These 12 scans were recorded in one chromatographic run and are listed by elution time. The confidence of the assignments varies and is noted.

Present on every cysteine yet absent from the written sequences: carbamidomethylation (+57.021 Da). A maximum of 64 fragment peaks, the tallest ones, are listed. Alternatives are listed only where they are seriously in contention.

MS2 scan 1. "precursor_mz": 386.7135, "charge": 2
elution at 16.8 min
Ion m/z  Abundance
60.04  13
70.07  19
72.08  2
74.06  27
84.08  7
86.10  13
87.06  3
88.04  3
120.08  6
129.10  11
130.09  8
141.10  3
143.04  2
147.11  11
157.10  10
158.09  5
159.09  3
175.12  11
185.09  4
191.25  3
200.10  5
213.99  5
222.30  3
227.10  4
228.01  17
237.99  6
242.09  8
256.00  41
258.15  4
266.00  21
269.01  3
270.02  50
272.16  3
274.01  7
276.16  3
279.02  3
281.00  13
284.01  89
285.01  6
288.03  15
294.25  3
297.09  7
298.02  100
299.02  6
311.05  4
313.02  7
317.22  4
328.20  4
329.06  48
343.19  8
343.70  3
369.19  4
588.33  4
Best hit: SPAQIEK 0.90
Modifications: none | Precursor mass error: -0.3 ppm | Protein: Acetoin dehydrogenase complex, E2 component, dihydrolipoamide acetyltransferase, putative (SPD_1026, A0A0H2ZLY0) | Protein's organism: Streptococcus pneumoniae | Measured neutral mass: 771.412 Da
Marked peaks: a1 (60.04), Imm-P (70.07), Imm-K-17 (84.08), Imm-L/I (86.10), y1-18 (129.10), y1-17 (130.09), y1 (147.11), a2 (157.10), b2 (185.09), y2-18 (258.15), y2 (276.16), y6(2+) (343.19), y5 (588.33)

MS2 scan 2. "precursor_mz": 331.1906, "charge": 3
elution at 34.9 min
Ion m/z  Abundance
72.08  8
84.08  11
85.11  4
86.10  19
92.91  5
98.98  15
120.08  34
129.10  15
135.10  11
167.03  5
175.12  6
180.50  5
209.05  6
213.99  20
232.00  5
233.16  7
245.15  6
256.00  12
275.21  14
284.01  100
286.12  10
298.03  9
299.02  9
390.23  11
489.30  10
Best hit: NGAFLVDKK 0.90
Modifications: none | Precursor mass error: +0.1 ppm | Protein: NADH oxidase (nox, A0A0H2UQZ4) | Protein's organism: Streptococcus pneumoniae | Measured neutral mass: 990.550 Da
Marked peaks: Imm-V (72.08), Imm-K-17 (84.08), Imm-L/I (86.10), Imm-F (120.08), y1-18 (129.10), y4(2+) (245.15), y2 (275.21), y3 (390.23), y4 (489.30)

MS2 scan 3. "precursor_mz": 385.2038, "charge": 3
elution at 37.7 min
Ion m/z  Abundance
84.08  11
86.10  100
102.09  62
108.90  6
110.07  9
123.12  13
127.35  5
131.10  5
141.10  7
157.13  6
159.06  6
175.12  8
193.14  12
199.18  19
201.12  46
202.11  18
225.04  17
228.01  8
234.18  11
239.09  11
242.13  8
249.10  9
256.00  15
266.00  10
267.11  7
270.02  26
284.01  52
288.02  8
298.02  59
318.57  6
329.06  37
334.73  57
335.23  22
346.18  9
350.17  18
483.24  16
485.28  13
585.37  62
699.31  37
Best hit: IIDISEHNGR 0.90
Modifications: none | Precursor mass error: +0.7 ppm | Protein: 1,4-beta-N-acetylmuramidase, putative (lytC, A0A0H2ZNC0) | Protein's organism: Streptococcus pneumoniae | Measured neutral mass: 1152.590 Da
Marked peaks: Imm-L/I (86.10), Imm-H (110.07), y1 (175.12), a2 (199.18), y4(2+) (242.13), y3 (346.18), y6(2+) (350.17), y4 (483.24), y6 (699.31)

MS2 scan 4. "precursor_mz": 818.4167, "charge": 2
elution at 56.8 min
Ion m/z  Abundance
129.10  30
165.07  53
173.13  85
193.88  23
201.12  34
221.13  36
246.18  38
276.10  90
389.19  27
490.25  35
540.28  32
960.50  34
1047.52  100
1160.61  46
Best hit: TVM[Oxidation]QLSGAQTIEDVK 0.90
Modifications: oxidation on M3 | Precursor mass error: +0.2 ppm | Protein: L-lactate oxidase (lctO, A0A0H2ZRA5) | Protein's organism: Streptococcus pneumoniae | Measured neutral mass: 1634.819 Da
Marked peaks: y1-18 (129.10), a2 (173.13), b2 (201.12), y2 (246.18), int M[Oxidation]Q (276.10), int M[Oxidation]QL (389.19), y4 (490.25), y9 (960.50), y10 (1047.52), y11 (1160.61)

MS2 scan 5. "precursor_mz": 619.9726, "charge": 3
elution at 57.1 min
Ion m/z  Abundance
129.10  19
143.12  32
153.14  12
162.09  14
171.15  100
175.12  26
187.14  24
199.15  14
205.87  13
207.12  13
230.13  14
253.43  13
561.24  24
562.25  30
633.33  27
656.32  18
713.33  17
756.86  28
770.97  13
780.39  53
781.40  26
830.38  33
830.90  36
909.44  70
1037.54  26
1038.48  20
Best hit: VVFSDGSEKEFSNVGTR 0.99
Modifications: none | Precursor mass error: +3.0 ppm | Protein: Penicillin-binding protein 1A (ponA, Q04707) | Protein's organism: Streptococcus pneumoniae | Measured neutral mass: 1856.896 Da
Marked peaks: a2 (171.15), y1 (175.12), b2 (199.15), y6 (633.33), y13(2+) (713.33), y14(2+) (756.86), y7 (780.39), y15(2+) (830.38), y8 (909.44), y9 (1037.54)

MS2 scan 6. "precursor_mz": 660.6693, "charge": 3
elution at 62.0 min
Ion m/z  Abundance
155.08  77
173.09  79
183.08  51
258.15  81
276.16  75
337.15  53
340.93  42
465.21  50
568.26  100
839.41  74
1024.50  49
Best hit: EAATQAVKDQVTAVYEEK 0.60
Measured neutral mass: 1978.986 Da
Marked peaks: a2 (173.09), b2-18 (183.08), y2-18 (258.15), y2 (276.16), y4 (568.26), y7 (839.41), b10-18 (1024.50)

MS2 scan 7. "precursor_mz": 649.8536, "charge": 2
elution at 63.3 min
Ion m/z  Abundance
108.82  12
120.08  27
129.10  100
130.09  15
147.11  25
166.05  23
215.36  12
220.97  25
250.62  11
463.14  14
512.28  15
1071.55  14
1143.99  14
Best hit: KVTEDTLFFAK 0.90
Modifications: none | Precursor mass error: +0.6 ppm | Protein: UDP-N-acetylmuramoyl-L-alanyl-D-glutamate--L-lysine ligase (murE, Q04JL8) | Protein's organism: Streptococcus pneumoniae | Measured neutral mass: 1297.693 Da
Marked peaks: Imm-F (120.08), y1-18 (129.10), y1-17 (130.09), y1 (147.11), y4 (512.28), y9 (1071.55)

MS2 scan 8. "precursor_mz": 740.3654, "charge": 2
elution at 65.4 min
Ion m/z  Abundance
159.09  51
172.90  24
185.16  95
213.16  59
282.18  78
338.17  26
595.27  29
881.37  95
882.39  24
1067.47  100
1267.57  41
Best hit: IVSIWGNDQEYR 0.90
Modifications: none | Precursor mass error: +0.6 ppm | Protein: Glucan 1,6-alpha-glucosidase (dexB, Q54796) | Protein's organism: Streptococcus pneumoniae | Measured neutral mass: 1478.716 Da
Marked peaks: Imm-W (159.09), a2 (185.16), b2 (213.16), b3-18 (282.18), y4 (595.27), y7 (881.37), y8 (1067.47), y10 (1267.57)

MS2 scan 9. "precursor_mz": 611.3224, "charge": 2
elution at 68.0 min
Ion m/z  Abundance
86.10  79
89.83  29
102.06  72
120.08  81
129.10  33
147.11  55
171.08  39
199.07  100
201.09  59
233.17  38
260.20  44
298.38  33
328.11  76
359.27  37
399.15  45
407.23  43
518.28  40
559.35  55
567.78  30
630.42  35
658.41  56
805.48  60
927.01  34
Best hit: ESEAFVAEVLK 0.99
Modifications: none | Precursor mass error: +1.1 ppm | Protein: S1 RNA binding domain (SPD_0802, A0A0H2ZMZ1) | Protein's organism: Streptococcus pneumoniae | Measured neutral mass: 1220.630 Da
Marked peaks: Imm-L/I (86.10), a1 (102.06), Imm-F (120.08), y1-18 (129.10), y1 (147.11), b2-18 (199.07), int EA (201.09), y2 (260.20), b3-18 (328.11), y3 (359.27), b4-18 (399.15), y5 (559.35), y6 (658.41), y7 (805.48)

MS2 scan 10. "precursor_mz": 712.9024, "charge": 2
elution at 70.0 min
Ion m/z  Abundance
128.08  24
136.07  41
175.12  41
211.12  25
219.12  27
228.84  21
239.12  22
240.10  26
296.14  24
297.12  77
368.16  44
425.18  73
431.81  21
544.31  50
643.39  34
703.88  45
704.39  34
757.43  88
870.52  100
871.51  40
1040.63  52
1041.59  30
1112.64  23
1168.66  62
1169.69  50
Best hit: QQGAGLINVANALR 0.99
Modifications: none | Precursor mass error: +0.5 ppm | Protein: Cell wall-associated serine protease PrtA (prtA, A0A0H2ZRA8) | Protein's organism: Streptococcus pneumoniae | Measured neutral mass: 1423.790 Da
Marked peaks: y1 (175.12), b2-18 (239.12), b2-17 (240.10), b3-18 (296.14), b3-17 (297.12), b4-17 (368.16), b5-17 (425.18), y5 (544.31), y6 (643.39), prec-18(2+) (703.88), prec-17(2+) (704.39), y7 (757.43), y8 (870.52), y10 (1040.63), y12 (1168.66)

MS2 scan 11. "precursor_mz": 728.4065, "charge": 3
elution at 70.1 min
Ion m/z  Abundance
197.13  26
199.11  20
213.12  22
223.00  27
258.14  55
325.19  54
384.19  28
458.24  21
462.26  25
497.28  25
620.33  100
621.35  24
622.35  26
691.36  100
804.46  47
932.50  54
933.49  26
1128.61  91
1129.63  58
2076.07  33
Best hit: TGVVTPTANLTPVQLAGTTVSR 0.90
Modifications: none | Precursor mass error: +0.9 ppm | Protein: DNA ligase (ligA, Q04KH2) | Protein's organism: Streptococcus pneumoniae | Measured neutral mass: 2182.198 Da
Marked peaks: int TP (199.11), b3 (258.14), int PVQ (325.19), y9-17(2+) (458.24), y4 (462.26), y6 (620.33), y7 (691.36), y8 (804.46), y9 (932.50)

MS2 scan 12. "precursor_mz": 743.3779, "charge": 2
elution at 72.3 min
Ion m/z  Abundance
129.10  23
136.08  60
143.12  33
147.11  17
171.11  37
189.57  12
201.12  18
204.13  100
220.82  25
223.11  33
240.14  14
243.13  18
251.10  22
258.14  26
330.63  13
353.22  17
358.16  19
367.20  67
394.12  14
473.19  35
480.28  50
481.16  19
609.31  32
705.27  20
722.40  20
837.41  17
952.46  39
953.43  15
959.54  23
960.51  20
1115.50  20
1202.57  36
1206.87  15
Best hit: LGISYDDLELYGK 0.99
Modifications: none | Precursor mass error: +0.9 ppm | Protein: Formate--tetrahydrofolate ligase (fhs, Q04K90) | Protein's organism: Streptococcus pneumoniae | Measured neutral mass: 1484.741 Da
Marked peaks: y1-18 (129.10), Imm-Y (136.08), a2 (143.12), y1 (147.11), b2 (171.11), int IS (201.12), int SY-28 (223.11), int LE (243.13), int SY (251.10), int GIS (258.14), b4-18 (353.22), int DLE (358.16), y3 (367.20), int YDD (394.12), int DDLE (473.19), y4 (480.28), int SYDD (481.16), y5 (609.31), y6 (722.40), y8 (952.46), y10 (1202.57)

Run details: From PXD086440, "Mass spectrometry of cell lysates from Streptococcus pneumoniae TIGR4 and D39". Species listed for the study: Streptococcus pneumoniae TIGR4 and Streptococcus pneumoniae D39. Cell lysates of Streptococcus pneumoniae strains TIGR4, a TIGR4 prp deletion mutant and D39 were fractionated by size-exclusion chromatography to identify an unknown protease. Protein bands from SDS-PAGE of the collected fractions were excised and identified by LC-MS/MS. Sample details: strain: D39; genotype: wild type; material: cell lysate; extract: size-exclusion fractions 4-5, >10 kDa, SDS-PAGE band. Proteolytic enzyme: trypsin. The instrument was Q Exactive HF.